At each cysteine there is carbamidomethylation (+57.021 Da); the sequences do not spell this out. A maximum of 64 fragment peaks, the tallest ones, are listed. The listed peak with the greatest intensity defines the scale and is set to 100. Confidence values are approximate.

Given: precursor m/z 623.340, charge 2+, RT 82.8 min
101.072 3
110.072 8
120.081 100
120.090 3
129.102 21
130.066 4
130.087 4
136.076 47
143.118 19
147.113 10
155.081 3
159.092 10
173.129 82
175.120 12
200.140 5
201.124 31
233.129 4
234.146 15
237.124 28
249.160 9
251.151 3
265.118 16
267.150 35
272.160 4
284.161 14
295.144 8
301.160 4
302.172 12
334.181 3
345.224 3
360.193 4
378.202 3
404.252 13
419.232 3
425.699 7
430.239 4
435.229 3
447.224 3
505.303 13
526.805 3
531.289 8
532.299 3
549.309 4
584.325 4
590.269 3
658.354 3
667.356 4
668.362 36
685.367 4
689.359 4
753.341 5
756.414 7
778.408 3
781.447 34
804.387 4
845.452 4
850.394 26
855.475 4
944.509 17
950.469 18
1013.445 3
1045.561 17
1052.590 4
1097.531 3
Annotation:
* 147.113 = y1 +K
* 234.146 = y2 +S
* 404.252 = y4 +GL
* 505.303 = y5 +T
* 668.362 = y6 +Y
* 781.447 = y7 +I
* 944.509 = y8 +Y
* 1045.561 = y9 +T
* 201.124 = b2 +SL
* 302.172 = b3 +T
* 129.102 = y1-H2O
* 130.087 = y1-NH3
* 284.161 = b3-H2O
* 447.224 = b4-H2O
* 173.129 = a2
* 237.124 = internal TY-CO
* 265.118 = internal TY
* 272.160 = internal TGL
* 360.193 = internal LTY-H2O
* 378.202 = internal LTY
* 435.229 = internal IYTG
* 136.076 = imm(Y)
Interpretation: SLTYIYTGLSK - 99%
Molecular formula: C58H92N12O18; Cleavages seen: 8 of 10; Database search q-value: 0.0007; Order taken from the database: S1-L2, G8-L9

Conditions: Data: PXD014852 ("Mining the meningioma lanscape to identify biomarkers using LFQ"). The sample comes from Homo sapiens. Sample conditions: material: brain tumor tissue; clinical group: meningioma. The protease here was trypsin. For these measurements the instrument was Q Exactive and fragmentation was done by HCD.